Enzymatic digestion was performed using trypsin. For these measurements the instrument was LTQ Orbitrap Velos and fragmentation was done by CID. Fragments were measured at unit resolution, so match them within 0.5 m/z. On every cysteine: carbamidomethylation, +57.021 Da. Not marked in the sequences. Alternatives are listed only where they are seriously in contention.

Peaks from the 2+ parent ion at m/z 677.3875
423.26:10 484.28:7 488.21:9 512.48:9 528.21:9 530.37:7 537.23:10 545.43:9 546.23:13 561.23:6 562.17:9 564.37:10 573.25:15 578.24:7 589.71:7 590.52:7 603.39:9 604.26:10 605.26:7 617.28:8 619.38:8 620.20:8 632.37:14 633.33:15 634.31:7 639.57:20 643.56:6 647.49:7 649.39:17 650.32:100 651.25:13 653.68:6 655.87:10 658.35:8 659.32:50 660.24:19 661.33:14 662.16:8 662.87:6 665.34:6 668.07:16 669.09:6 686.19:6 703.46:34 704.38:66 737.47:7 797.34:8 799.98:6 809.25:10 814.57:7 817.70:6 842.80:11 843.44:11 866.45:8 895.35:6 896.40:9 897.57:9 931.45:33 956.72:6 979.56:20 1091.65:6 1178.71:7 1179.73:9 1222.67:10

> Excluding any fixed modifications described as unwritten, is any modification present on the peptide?
Negative.

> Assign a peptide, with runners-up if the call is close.
#1 IIPVNLSELGGEL (prob. 99%)

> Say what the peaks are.
b6 650.32
y7 704.38
y9 931.45
b9 979.56
b6-NH3 633.33
b6-H2O 632.37
b6 M+1 651.25
b12 1222.67
b5 537.23
b4 423.26
y5 488.21
b8 866.45
y6 617.28
b6-NH3 M+1 634.31
b7 737.47